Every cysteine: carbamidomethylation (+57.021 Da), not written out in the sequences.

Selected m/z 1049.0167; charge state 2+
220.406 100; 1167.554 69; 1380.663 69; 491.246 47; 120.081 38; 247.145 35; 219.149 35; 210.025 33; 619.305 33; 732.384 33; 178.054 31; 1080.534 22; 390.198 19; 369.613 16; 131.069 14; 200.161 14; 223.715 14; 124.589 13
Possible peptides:
1. VFADNGINVSGQYLQTNEK, 0.90
PTMs: none | Explained intensity: 63% | Bond coverage: 8 of 18 | Precursor neutral mass: 2096.019 Da
Peak labels:
120.081,immonium F
219.149,a2
247.145,b2
390.198,y3
491.246,y4
619.305,y5
732.384,y6
1080.534,y9
1167.554,y10
1380.663,y12

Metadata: Proteins were cut into peptides with trypsin. The peptides were measured on Orbitrap Fusion. Charge deconvolution was applied to those fragments whose charge was readable.